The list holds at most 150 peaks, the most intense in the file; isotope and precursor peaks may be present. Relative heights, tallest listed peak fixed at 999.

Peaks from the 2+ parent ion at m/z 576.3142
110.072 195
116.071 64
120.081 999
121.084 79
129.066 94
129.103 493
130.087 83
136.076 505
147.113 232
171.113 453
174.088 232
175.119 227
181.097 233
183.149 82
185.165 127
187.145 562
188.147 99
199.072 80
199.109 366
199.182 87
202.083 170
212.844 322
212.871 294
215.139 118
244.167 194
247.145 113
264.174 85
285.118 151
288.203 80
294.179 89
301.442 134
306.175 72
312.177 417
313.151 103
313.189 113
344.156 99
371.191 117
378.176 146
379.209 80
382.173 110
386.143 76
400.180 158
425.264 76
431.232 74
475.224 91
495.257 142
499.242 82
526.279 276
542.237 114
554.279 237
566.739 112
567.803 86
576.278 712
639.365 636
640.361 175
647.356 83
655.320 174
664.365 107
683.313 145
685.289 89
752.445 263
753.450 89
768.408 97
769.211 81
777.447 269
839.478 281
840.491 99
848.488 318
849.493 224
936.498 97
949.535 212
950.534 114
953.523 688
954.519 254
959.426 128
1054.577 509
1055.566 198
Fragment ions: y1 +R (175.12), y3 +FG (379.21), y4 +F (526.28), y5 +L (639.37), y6 +I (752.45), y7 +S (839.48), y8 +N (953.52), y9 +T (1054.58), b2 +PT (199.11), b3 +N (313.15), b4 +S (400.18), y8-NH3 (936.50), b2-H2O (181.10), b4-H2O (382.17), b5-H2O (495.26), a2 (171.11), precursor-NH3^2 (567.80), NS-CO internal (174.09), NS internal (202.08), Imm-F (120.08), Imm-F+i (121.08), y6+i (753.45), y8+i (954.52)
Top hit: PTNSILFFGR
Posterior probability: 0.99
Modified residues: none; Chemical formula: C54H82N14O14; Calculated mass: 1150.6135 Da; Error: +0.3 ppm; Explained intensity: 41%; Source protein: Leukocyte elastase inhibitor isoform X1 (serpinb1, A0AC58I2K6); Protein's organism: Danio rerio; Neutral mass: 1150.614 Da; Termini: one end was not made by the enzyme; Residues whose order the peaks leave open: F8-G9

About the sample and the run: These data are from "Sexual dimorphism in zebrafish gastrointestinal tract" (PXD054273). This sample is of Danio rerio origin. Peptides were generated by digestion with trypsin. Which instrument and fragmentation? Q Exactive HF and HCD.